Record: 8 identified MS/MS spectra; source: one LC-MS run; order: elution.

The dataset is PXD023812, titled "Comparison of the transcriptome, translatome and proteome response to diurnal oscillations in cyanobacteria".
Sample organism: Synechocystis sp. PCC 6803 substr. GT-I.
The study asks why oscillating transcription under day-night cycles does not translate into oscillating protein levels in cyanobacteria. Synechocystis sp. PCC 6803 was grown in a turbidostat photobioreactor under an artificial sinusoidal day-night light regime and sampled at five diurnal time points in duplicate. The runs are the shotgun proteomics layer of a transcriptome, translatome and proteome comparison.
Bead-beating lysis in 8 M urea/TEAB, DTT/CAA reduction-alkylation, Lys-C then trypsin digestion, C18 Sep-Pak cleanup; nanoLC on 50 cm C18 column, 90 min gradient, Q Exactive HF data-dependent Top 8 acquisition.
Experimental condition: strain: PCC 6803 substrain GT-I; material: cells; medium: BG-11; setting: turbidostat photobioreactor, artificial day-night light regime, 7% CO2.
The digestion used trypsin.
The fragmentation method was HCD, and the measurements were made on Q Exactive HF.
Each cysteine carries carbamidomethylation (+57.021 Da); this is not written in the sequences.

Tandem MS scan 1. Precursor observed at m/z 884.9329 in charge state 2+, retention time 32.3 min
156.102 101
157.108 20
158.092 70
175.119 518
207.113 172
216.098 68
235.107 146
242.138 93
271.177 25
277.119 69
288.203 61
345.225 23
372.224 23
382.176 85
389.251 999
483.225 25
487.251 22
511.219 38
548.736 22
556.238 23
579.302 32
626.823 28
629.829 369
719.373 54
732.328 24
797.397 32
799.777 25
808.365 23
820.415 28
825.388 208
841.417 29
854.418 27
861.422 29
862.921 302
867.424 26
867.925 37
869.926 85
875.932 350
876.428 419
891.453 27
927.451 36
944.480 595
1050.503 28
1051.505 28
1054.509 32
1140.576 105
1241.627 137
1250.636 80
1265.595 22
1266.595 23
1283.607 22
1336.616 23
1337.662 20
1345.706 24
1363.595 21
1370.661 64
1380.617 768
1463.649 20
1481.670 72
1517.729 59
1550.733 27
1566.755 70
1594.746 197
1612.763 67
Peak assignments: 157.108 (y1-H2O), 158.092 (y1-NH3), 175.119 (y1), 207.113 (a2), 216.098 (internal QS), 235.107 (b2), 271.177 (y2-NH3), 277.119 (internal FE), 288.203 (y2), 372.224 (y3-NH3), 382.176 (b3), 389.251 (y3), 483.225 (a4), 487.251 (y4-NH3), 511.219 (b4), 556.238 (internal PQSQD), 579.302 (y10 2+), 629.829 (y11 2+), 719.373 (y6), 732.328 (b13-H2O 2+), 797.397 (a7), 808.365 (b7-NH3), 825.388 (b7), 841.417 (y14 2+), 875.932 (p-H2O 2+), 876.428 (p-NH3 2+), 927.451 (y8-NH3), 944.480 (y8), 1050.503 (b9), 1051.505 (b9 M+1), 1140.576 (y10-NH3), 1241.627 (y11-NH3), 1265.595 (b11), 1266.595 (b11 M+1), 1363.595 (b12-NH3), 1370.661 (y12-NH3), 1380.617 (b12), 1463.649 (b13-H2O), 1481.670 (b13), 1517.729 (y13-NH3), 1566.755 (a14), 1594.746 (b14)
Best hit: SFFETGRPQSQDTLR - 0.99
Calculated mass: 1767.8540 Da
Share of listed intensity explained: 84%
Backbone bonds with an ion: 11 of 14
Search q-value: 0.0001
Protein match: Sll1089 protein (sll1089, P74251)
Protein positions: 34-48
Organism: Synechocystis sp.
Precursor neutral mass: 1767.851 Da
Stretches of unproven order: G6-R7, P8-Q9, S10-Q11

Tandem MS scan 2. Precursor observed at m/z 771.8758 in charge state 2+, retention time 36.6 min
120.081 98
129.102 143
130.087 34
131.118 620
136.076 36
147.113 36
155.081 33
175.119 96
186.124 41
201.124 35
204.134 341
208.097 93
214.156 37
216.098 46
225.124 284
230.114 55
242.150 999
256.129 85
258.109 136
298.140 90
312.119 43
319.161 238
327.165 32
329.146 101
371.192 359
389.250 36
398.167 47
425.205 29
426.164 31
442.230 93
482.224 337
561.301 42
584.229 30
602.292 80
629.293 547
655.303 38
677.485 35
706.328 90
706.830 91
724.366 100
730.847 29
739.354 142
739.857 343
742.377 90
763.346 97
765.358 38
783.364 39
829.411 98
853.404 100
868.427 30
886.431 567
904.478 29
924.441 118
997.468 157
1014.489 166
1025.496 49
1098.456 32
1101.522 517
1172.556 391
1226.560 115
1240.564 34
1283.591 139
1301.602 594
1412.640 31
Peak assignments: 120.081 (immonium F), 129.102 (y1-H2O), 130.087 (y1-NH3), 136.076 (immonium Y), 147.113 (y1), 186.124 (y2-H2O), 201.124 (internal SI), 204.134 (y2), 214.156 (a2), 216.098 (internal SQ), 225.124 (b2-NH3), 230.114 (internal QE-CO), 242.150 (b2), 258.109 (internal QE), 319.161 (y3), 329.146 (internal QEA), 371.192 (b3), 425.205 (b4-NH3), 426.164 (internal FYD), 442.230 (b4), 482.224 (y4), 629.293 (y5), 706.328 (y13-H2O 2+), 706.830 (y13-H2O 2+ M+1), 724.366 (y6-H2O), 742.377 (y6), 783.364 (b8-H2O), 829.411 (y7), 868.427 (y8-H2O), 886.431 (y8), 997.468 (y9-NH3), 1014.489 (y9), 1101.522 (y10), 1172.556 (y11), 1283.591 (y12-H2O), 1301.602 (y12), 1412.640 (y13-NH3)
Best hit: LQEASQGSIFYDGK - 0.99
Calculated mass: 1541.7362 Da
Share of listed intensity explained: 74%
Backbone bonds with an ion: 12 of 13
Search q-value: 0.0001
Protein match: ABC transporter (sll1870, P74140)
Protein positions: 55-68
Organism: Synechocystis sp.
Precursor neutral mass: 1541.737 Da
Stretches of unproven order: L1-Q2
Probable co-eluting peptide: DSISNTAEYGDLTR, charge 2, m/z 771.36; its peaks: 175.119 (y1), 389.250 (y3), 561.301 (y5), 853.404 (y7), 924.441 (y8), 1025.496 (y9), 1226.560 (y11)

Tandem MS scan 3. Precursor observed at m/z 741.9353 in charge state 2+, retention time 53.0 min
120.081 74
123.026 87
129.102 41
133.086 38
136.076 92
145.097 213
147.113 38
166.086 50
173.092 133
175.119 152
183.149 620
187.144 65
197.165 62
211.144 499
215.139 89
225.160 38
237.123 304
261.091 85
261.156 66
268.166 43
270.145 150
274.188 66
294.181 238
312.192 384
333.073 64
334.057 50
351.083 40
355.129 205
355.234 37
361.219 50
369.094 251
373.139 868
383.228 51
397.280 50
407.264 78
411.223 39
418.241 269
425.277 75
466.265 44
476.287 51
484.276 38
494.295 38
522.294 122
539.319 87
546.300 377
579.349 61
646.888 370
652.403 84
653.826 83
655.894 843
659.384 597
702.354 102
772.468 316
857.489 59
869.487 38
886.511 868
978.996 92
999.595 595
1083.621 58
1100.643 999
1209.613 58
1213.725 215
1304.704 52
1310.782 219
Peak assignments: 145.097 (a2), 173.092 (b2), 175.119 (y1), 183.149 (internal PL-CO), 187.144 (internal LT-CO), 211.144 (internal PL), 215.139 (internal LT), 270.145 (b3), 274.188 (y2), 294.181 (internal PLT-H2O), 312.192 (internal PLT), 355.234 (a4), 361.219 (y3), 383.228 (b4), 418.241 (y4), 425.277 (internal PLTL), 466.265 (b5-H2O), 484.276 (b5), 539.319 (internal PLTLN), 546.300 (y5), 579.349 (b6-H2O), 646.888 (y12-H2O 2+), 652.403 (internal PLTLNL), 655.894 (y12 2+), 659.384 (y6), 772.468 (y7), 869.487 (y8-NH3), 886.511 (y8), 999.595 (y9), 1083.621 (y10-NH3), 1100.643 (y10), 1213.725 (y11), 1310.782 (y12)
Best hit: TAPLTLNLLQGSVR - 0.99
Calculated mass: 1481.8566 Da
Share of listed intensity explained: 73%
Backbone bonds with an ion: 12 of 13
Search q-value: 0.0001
Protein match: Slr1533 protein (slr1533, P74219)
Protein positions: 2-15
Organism: Synechocystis sp.
Precursor neutral mass: 1481.856 Da
Stretches of unproven order: T1-A2

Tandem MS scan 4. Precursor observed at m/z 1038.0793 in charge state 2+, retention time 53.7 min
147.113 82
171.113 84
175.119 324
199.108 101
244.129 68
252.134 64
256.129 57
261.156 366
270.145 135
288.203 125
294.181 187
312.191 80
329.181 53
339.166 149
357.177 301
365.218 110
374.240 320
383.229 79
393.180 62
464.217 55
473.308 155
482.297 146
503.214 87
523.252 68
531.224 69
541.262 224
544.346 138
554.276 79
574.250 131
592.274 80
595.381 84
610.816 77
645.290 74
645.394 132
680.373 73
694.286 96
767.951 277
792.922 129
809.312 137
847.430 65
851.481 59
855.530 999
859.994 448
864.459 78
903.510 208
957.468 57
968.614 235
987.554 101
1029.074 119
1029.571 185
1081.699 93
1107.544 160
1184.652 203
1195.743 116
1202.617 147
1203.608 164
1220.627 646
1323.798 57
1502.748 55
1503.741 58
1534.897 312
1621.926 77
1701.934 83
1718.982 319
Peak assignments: 147.113 (y1), 171.113 (a2), 199.108 (b2), 244.129 (y2-NH3), 252.134 (b3-H2O), 256.129 (internal PAS), 261.156 (y2), 270.145 (b3), 294.181 (internal PLT-H2O), 312.191 (internal PLT), 329.181 (a4), 339.166 (b4-H2O), 357.177 (b4), 374.240 (y3), 383.229 (internal PLTA), 473.308 (y4), 482.297 (internal PLTAV), 523.252 (b6-H2O), 541.262 (b6), 544.346 (y5), 595.381 (internal PLTAVI), 645.394 (y6), 680.373 (internal PNQNLL), 767.951 (y14 2+), 851.481 (y16-NH3 2+), 855.530 (y8), 859.994 (y16 2+), 903.510 (y17 2+), 968.614 (y9), 987.554 (y19 2+), 1029.074 (p-H2O 2+), 1029.571 (p-NH3 2+), 1081.699 (y10), 1107.544 (b11), 1195.743 (y11), 1202.617 (b12-H2O), 1203.608 (b12-NH3), 1220.627 (b12), 1323.798 (y12), 1534.897 (y14), 1621.926 (y15), 1718.982 (y16)
Best hit: TPASPSPNQNLLPLTAVINK - 0.99
Calculated mass: 2074.1423 Da
Share of listed intensity explained: 78%
Backbone bonds with an ion: 17 of 19
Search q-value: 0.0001
Protein match: Diaminopimelate decarboxylase (lysA, Q55484)
Protein positions: 18-37
Organism: Synechocystis sp.
Precursor neutral mass: 2074.144 Da
Stretches of unproven order: P7-N8, P13-L14

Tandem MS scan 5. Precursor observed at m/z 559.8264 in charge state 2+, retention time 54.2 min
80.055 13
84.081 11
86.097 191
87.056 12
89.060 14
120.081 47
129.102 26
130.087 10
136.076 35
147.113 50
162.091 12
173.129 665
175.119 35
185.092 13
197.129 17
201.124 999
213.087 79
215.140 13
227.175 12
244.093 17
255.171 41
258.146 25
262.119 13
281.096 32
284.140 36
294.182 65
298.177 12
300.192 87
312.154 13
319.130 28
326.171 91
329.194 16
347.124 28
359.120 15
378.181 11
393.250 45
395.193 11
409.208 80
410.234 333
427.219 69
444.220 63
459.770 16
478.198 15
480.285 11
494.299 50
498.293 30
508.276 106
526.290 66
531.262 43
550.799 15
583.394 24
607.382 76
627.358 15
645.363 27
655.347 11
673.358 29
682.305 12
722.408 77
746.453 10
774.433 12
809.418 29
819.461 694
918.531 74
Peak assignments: 84.081 (immonium K-NH3), 86.097 (immonium L/I), 120.081 (immonium F), 129.102 (y1-H2O), 130.087 (y1-NH3), 147.113 (y1), 173.129 (a2), 185.092 (internal PD-CO), 197.129 (internal VP), 201.124 (b2), 213.087 (internal PD), 215.140 (internal IT), 294.182 (y2), 300.192 (b3), 312.154 (internal VPD), 326.171 (internal PDI), 393.250 (y3), 410.234 (y7 2+), 427.219 (internal PDIT), 459.770 (y8 2+), 494.299 (y4), 526.290 (internal PDITV), 607.382 (y5), 673.358 (internal PDITVF), 722.408 (y6), 819.461 (y7), 918.531 (y8)
Best hit: SLVPDITVFK - 0.99
Calculated mass: 1117.6383 Da
Share of listed intensity explained: 81%
Backbone bonds with an ion: 8 of 9
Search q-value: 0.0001
Protein match: Sll1956 protein (sll1956, P73813)
Protein positions: 78-87
Organism: Synechocystis sp.
Precursor neutral mass: 1117.638 Da
Stretches of unproven order: S1-L2

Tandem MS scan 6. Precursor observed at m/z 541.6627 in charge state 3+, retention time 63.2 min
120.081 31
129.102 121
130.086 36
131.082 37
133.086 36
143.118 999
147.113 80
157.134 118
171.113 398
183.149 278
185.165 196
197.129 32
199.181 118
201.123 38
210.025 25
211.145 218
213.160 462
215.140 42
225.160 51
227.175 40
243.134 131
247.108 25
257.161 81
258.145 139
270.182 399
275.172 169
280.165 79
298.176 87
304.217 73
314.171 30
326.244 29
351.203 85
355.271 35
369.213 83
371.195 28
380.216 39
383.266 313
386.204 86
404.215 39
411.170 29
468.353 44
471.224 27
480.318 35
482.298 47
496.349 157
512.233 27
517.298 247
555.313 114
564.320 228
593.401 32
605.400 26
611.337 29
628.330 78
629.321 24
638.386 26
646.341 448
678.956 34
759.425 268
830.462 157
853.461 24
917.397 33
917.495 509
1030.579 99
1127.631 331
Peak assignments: 129.102 (y1-H2O), 130.086 (y1-NH3), 143.118 (a2), 147.113 (y1), 171.113 (b2), 183.149 (internal IP-CO), 185.165 (internal IV-CO), 199.181 (internal II-CO), 201.123 (internal LS), 211.145 (internal IP), 213.160 (internal IV), 215.140 (internal IE-CO), 227.175 (internal II), 243.134 (internal IE), 257.161 (y2-H2O), 258.145 (y2-NH3), 270.182 (b3), 275.172 (y2), 280.165 (internal PLS-H2O), 298.176 (internal PLS), 314.171 (internal AIE), 326.244 (internal IVI), 355.271 (a4), 369.213 (internal PLSA), 371.195 (internal LEQ), 380.216 (y6 2+), 383.266 (b4), 386.204 (y3-H2O), 404.215 (y3), 468.353 (a5), 482.298 (internal PLSAI), 496.349 (b5), 517.298 (y4), 555.313 (y10-H2O 2+), 564.320 (y10 2+), 593.401 (b6), 611.337 (internal PLSAIE), 628.330 (y5-H2O), 646.341 (y5), 759.425 (y6), 830.462 (y7), 917.495 (y8), 1030.579 (y9), 1127.631 (y10)
Best hit: GIVIIPLSAIELEQK - 0.99
Calculated mass: 1621.9655 Da
Share of listed intensity explained: 90%
Backbone bonds with an ion: 13 of 14
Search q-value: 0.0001
Protein match: Circadian clock protein KaiC3 (kaiC3, P74503)
Protein positions: 235-249
Organism: Synechocystis sp.
Precursor neutral mass: 1621.966 Da
Stretches of unproven order: G1-I2

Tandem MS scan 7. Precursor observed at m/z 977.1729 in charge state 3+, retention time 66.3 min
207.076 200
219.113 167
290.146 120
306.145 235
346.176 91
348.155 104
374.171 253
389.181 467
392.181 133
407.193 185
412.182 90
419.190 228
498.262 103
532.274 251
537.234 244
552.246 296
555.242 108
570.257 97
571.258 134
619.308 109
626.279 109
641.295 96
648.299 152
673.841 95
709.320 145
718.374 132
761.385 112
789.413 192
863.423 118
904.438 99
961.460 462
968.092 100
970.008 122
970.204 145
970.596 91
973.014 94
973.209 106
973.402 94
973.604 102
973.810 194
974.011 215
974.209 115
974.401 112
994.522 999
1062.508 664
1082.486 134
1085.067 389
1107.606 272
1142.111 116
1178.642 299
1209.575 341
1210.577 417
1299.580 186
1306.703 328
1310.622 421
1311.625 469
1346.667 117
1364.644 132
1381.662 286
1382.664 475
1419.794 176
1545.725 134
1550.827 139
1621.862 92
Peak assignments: 219.113 (b2), 348.155 (b3), 498.262 (y3), 619.308 (internal PTTTFA), 648.299 (b6), 761.385 (b7), 994.522 (y8), 1085.067 (y19 2+), 1107.606 (y9), 1178.642 (y10), 1306.703 (y11), 1419.794 (y12), 1550.827 (y13), 1621.862 (y14)
Best hit: FAEQTAIPTTTFAMLQALPNTALWHR - 0.90
Calculated mass: 2928.4956 Da
Share of listed intensity explained: 26%
Backbone bonds with an ion: 12 of 25
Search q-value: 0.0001
Protein match: Uncharacterized methyltransferase sll1242 (sll1242, P42349)
Protein positions: 339-364
Organism: Synechocystis sp.
Precursor neutral mass: 2928.497 Da
Stretches of unproven order: F1-A2, Q4-A6, P8-F12, P19-L23, W24-R26

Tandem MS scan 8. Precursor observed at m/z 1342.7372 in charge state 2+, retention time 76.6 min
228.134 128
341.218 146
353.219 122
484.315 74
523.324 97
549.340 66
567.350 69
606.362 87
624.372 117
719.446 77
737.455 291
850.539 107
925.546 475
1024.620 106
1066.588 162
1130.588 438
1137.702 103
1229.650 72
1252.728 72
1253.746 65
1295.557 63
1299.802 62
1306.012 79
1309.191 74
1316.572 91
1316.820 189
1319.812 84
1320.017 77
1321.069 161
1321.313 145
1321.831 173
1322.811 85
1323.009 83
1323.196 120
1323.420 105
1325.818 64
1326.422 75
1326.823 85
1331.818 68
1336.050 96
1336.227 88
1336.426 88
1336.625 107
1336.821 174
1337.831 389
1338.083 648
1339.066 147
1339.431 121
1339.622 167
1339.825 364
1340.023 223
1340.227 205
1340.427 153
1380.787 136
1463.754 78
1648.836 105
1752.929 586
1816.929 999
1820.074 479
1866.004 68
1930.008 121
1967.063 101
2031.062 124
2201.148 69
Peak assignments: 341.218 (internal LNL), 353.219 (b4-H2O), 484.315 (b5), 523.324 (b6-H2O), 737.455 (b8-H2O), 850.539 (b9-H2O), 1066.588 (y9-CH4SO), 1130.588 (y9), 1229.650 (y10), 1463.754 (y12), 1648.836 (y14), 1752.929 (y16-CH4SO), 1816.929 (y16), 1866.004 (y17-CH4SO), 1930.008 (y17), 1967.063 (y18-CH4SO), 2031.062 (y18), 2201.148 (y20)
Best hit: GLSILGLTLPAGQSFVPELNLEM[+15.9949]LR - 0.90
Calculated mass: 2683.4619 Da
Share of listed intensity explained: 36%
Backbone bonds with an ion: 8 of 24
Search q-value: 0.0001
Protein match: Metalloprotease slr1322 (slr1322, P74002)
Protein positions: 106-130
Organism: Synechocystis sp.
Precursor neutral mass: 2683.460 Da
Stretches of unproven order: G1-L5, G6-L7, P10-A11, G12-Q13, S14-F15, P17-R25